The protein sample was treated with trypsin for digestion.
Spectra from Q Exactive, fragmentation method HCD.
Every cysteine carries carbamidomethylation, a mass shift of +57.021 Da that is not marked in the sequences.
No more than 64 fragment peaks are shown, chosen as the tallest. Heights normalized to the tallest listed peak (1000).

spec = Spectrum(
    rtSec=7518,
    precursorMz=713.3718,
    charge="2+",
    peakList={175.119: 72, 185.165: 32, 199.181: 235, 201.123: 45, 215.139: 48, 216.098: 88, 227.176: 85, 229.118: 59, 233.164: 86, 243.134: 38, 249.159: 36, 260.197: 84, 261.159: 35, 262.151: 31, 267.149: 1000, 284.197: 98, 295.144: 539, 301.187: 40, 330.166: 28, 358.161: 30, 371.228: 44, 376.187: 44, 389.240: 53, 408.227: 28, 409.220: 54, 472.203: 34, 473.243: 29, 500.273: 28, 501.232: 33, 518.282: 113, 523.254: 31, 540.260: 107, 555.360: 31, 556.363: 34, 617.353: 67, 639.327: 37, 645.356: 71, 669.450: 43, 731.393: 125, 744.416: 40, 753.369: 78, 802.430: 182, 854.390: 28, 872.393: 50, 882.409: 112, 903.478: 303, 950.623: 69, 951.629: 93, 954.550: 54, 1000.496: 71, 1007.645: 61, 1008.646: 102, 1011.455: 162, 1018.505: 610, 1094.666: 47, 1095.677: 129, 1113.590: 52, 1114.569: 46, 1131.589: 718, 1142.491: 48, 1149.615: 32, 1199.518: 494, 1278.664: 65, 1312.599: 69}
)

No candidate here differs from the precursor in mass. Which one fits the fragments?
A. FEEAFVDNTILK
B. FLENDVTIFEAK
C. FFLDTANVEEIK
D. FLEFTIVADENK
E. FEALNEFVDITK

Choice C, FFLDTANVEEIK. b and y ions that find a matching peak: 3 for A, 2 for B, 13 for C, 2 for D and 2 for E.

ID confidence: very likely
Peak labels:
* 201.123 = int LD-CO
* 215.139 = int EI-CO
* 229.118 = int LD
* 233.164 = int FL-CO
* 243.134 = int EI
* 260.197 = y2+
* 261.159 = int FL
* 267.149 = a2+
* 295.144 = b2+
* 330.166 = int LDT
* 358.161 = int VEE
* 371.228 = y3-H2O+
* 376.187 = int FLD
* 389.240 = y3+
* 408.227 = b3+
* 472.203 = int NVEE
* 500.273 = y4-H2O+
* 518.282 = y4+
* 523.254 = b4+
* 617.353 = y5+
* 731.393 = y6+
* 802.430 = y7+
* 903.478 = y8+
* 1000.496 = y9-H2O+
* 1018.505 = y9+
* 1114.569 = y10-NH3+
* 1131.589 = y10+
* 1278.664 = y11+